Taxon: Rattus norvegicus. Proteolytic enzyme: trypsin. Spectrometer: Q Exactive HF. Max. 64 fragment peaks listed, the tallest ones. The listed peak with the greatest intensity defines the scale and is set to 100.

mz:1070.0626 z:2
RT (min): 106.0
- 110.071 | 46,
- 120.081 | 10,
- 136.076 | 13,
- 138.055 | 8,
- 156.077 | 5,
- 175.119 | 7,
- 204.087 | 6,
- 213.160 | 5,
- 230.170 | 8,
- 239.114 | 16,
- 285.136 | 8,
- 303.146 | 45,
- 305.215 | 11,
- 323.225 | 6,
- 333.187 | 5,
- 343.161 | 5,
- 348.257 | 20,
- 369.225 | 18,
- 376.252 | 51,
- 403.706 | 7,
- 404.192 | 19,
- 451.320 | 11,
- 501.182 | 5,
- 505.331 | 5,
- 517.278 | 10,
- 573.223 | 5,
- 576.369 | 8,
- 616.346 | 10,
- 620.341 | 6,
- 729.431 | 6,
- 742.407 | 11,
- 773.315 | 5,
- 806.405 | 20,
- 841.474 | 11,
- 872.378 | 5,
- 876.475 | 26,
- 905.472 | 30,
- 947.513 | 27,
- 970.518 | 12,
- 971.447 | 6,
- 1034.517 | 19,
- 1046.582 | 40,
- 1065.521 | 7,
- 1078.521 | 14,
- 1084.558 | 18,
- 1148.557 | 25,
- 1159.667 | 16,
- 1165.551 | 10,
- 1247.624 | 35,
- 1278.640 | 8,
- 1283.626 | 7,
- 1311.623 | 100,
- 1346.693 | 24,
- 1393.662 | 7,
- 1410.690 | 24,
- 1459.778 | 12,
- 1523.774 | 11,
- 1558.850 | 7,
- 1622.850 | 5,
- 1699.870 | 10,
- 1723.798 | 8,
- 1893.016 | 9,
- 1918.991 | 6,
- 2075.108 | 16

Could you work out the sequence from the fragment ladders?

The precursor at m/z 1070.0626, charge 2+, has a neutral mass of 2138.111 Da.

y series | from C-terminus | start H2O + H+ (19.018):
y2 303.146: +284.128 = a gap that fits F + H (order open)
y3 404.192: +101.046 = T
y4 517.278: +113.086 = L/I
y5 616.346: +99.068 = V
y6 729.431: +113.085 = L/I
MH+ - last y ion: 1409.69 = an unread stretch

b series, read from the N-terminus, beginning at a proton (1.007):
b1 376.252: +375.245 = A with the terminal +304.21
b3 620.341: +244.089 = a gap that fits D + E, or M(+15.99) + P (order open)
b? 806.405: +186.064 = a gap that fits W, or A + D, or E + G (order open)
b? 905.472: +99.067 = V
b? 1034.517: +129.045 = E
b? 1148.557: +114.040 = N
b? 1311.623: +163.066 = Y
b? 1410.690: +99.067 = V
b? 1523.774: +113.084 = L/I
b? 1622.850: +99.076 = V

Partial sequence: (tmtpro)-A[gap 244.089][gap 186.064]VENYVLVLT[gap 284.128]. L stands for leucine or isoleucine, which have the same mass.

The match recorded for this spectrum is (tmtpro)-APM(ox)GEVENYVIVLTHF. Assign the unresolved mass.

- PM(ox): calculated 244.088, observed 244.089
- GE: calculated 186.064, observed 186.064
- HF: calculated 284.127, observed 284.128
The whole peptide comes to 2138.104 Da, against 2138.111 measured.

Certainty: good, 90%
Other possibilities: (tmtpro)-AP(ox)MGEVENYVIVLTHF (speculative, 5%)
Peak annotations for the leading candidate:
y2+ 303.146
y3+ 404.192
y4+ 517.278
y5+ 616.346
y6+ 729.431
b1+ 376.252
b3+ 620.341
b5+ 806.405
b6+ 905.472
b7+ 1034.517
b8+ 1148.557
b9+ 1311.623
b10+ 1410.690
b11+ 1523.774
b12+ 1622.850
y2-H2O+ 285.136
y15-CH4SO+ 1699.870
b5-CH4SO+ 742.407
b6-CH4SO+ 841.474
b7-CH4SO+ 970.518
b8-CH4SO+ 1084.558
b9-CH4SO+ 1247.624
b10-CH4SO+ 1346.693
b10-NH3+ 1393.662
b11-CH4SO+ 1459.778
b12-CH4SO+ 1558.850
a1+ 348.257
a9+ 1283.626
internal VI 213.160
internal TH 239.114
internal VEN 343.161
immonium H 110.071
immonium F 120.081
immonium Y 136.076
cleaved tag 305.215